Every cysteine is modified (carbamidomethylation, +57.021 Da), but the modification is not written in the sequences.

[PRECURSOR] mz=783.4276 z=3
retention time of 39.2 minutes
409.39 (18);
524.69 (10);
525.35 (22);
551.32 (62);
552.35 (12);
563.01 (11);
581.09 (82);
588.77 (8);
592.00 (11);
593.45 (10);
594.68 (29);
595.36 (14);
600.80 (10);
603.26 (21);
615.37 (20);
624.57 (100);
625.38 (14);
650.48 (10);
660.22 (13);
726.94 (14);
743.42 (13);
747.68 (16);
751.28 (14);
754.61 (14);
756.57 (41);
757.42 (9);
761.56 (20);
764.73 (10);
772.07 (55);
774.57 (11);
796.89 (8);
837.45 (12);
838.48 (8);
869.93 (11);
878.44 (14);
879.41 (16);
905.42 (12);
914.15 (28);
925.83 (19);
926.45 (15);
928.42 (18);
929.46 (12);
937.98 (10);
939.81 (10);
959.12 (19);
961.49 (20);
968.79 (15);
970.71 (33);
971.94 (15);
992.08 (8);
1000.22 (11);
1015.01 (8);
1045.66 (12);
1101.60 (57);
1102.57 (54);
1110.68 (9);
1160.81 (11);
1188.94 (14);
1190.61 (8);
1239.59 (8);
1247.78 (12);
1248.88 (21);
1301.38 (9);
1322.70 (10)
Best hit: RPGTLSPQPLLSPQDPAALSFR (probable)
Explained intensity: 44%; Observed mass: 2347.261 Da; Stretches of unproven order: R1-L5, S6-Q8, P9-L11, P13-D15, P16-A17, S20-R22
Annotation:
409.39 (18) y3+;
524.69 (10) unknown;
525.35 (22) b5+;
551.32 (62) y10++;
552.35 (12) unknown;
563.01 (11) unknown;
581.09 (82) b11++;
588.77 (8) unknown;
592.00 (11) unknown;
593.45 (10) y5+;
594.68 (29) unknown;
595.36 (14) unknown;
600.80 (10) unknown;
603.26 (21) unknown;
615.37 (20) unknown;
624.57 (100) b12++;
625.38 (14) unknown;
650.48 (10) unknown;
660.22 (13) unknown;
726.94 (14) unknown;
743.42 (13) y7-H2O+;
747.68 (16) unknown;
751.28 (14) unknown;
754.61 (14) unknown;
756.57 (41) y14++;
757.42 (9) unknown;
761.56 (20) y7+;
764.73 (10) unknown;
772.07 (55) unknown;
774.57 (11) unknown;
796.89 (8) unknown;
837.45 (12) b8+;
838.48 (8) b8+ isotope;
869.93 (11) unknown;
878.44 (14) b17++;
879.41 (16) unknown;
905.42 (12) unknown;
914.15 (28) b18++;
925.83 (19) unknown;
926.45 (15) unknown;
928.42 (18) unknown;
929.46 (12) unknown;
937.98 (10) unknown;
939.81 (10) unknown;
959.12 (19) unknown;
961.49 (20) unknown;
968.79 (15) unknown;
970.71 (33) b19++;
971.94 (15) unknown;
992.08 (8) unknown;
1000.22 (11) unknown;
1015.01 (8) unknown;
1045.66 (12) unknown;
1101.60 (57) y10+;
1102.57 (54) unknown;
1110.68 (9) unknown;
1160.81 (11) b11+;
1188.94 (14) unknown;
1190.61 (8) unknown;
1239.59 (8) unknown;
1247.78 (12) b12+;
1248.88 (21) unknown;
1301.38 (9) unknown;
1322.70 (10) unknown

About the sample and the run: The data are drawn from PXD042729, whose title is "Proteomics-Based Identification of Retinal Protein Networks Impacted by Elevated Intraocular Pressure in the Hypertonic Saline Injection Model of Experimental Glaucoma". The analysed material came from Rattus norvegicus. Experimental condition: strain: Brown Norway; material: retina; health: ocular hypertension; treatment: hypertonic saline episcleral vein injection; time: 3 weeks after ocular hypertension. Digestion enzyme: trypsin. Run on LTQ Orbitrap Velos. The fragment scans are low resolution (about ±0.5 m/z).